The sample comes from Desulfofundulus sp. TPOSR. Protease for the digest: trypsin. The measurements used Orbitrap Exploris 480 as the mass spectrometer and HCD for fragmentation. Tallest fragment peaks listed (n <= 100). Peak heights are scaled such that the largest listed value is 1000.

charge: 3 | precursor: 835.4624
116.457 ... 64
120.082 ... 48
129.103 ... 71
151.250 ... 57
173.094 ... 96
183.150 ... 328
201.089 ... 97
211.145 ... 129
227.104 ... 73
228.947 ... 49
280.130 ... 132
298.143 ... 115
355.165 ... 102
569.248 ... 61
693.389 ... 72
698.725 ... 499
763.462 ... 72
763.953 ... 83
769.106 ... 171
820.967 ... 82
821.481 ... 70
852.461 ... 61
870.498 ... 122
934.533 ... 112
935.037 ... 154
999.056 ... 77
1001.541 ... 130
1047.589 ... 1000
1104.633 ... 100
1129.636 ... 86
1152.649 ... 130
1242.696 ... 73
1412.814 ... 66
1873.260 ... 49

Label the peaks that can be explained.
- 1001.541: y9
- 1129.636: y10
- 1242.696: y11
- 1412.814: y13
- 763.462: y14++
- 820.967: y15++
- 870.498: y16++
- 934.533: y17++
- 999.056: y18++
- 1047.589: y19++
- 1152.649: y21++
- 201.089: b2
- 298.143: b3
- 280.130: b3-H2O
- 173.094: a2
- 183.150: int PL-CO
- 211.145: int PL
- 227.104: int PE
- 355.165: int PEQ
- 935.037: y17++ iso1

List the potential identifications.
  EAPLPEQVDLGLLKEEAELALAR (0.99)

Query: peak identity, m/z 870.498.
m/z 870.498 corresponds to y16++, i.e. the last 16 residues (VDLGLLKEEAELALAR), charge 2+.

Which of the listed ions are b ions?
b2 and b3.

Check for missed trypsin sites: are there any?
Cleavage was missed after K14, for a total of 1.